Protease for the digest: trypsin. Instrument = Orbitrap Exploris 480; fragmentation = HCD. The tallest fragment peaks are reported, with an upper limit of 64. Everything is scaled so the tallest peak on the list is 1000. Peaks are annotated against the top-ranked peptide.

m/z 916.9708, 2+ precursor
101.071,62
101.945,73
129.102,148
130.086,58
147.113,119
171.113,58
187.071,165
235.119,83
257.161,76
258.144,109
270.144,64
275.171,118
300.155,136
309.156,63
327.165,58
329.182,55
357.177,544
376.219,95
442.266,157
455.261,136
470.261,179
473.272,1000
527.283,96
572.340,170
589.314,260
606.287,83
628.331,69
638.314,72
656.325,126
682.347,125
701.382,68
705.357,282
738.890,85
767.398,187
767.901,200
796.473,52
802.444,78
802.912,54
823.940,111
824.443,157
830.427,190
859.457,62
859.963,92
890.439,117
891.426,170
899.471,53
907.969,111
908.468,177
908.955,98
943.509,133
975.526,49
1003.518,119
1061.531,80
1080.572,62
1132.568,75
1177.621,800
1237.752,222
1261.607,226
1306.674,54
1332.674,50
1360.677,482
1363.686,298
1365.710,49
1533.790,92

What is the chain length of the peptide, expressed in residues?
17 amino acid residues.

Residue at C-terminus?
Residue: lysine (K).

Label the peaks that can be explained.
mz,ion
147.11,y1
275.17,y2
376.22,y3
473.27,y4
572.34,y5
701.38,y6
830.43,y7
943.51,y8
1080.57,y9
1177.62,y10
589.31,y10++
1306.67,y11
1363.69,y12
682.35,y12++
738.89,y13++
1533.79,y14
767.40,y14++
823.94,y15++
859.46,y16++
187.07,b2
300.16,b3
357.18,b4
470.26,b5
527.28,b6
656.33,b7
890.44,b9
1003.52,b10
1132.57,b11
1261.61,b12
1360.68,b13
129.10,y1-H2O
130.09,y1-NH3
257.16,y2-H2O
258.14,y2-NH3
455.26,y4-H2O
638.31,b7-H2O
329.18,a4
442.27,a5
628.33,a7
975.53,a10
1332.67,a13
907.97,p-H2O++
908.47,p-NH3++
171.11,internal LG
235.12,internal PH
309.16,internal PTQ-H2O
327.17,internal PTQ
606.29,internal PHIEE
705.36,internal PHIEEV
101.07,Q immonium
767.90,y14++ iso1
824.44,y15++ iso1
859.96,y16++ iso1

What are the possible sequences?
DALGLGEPHIEEVPTQK
Match confidence: confident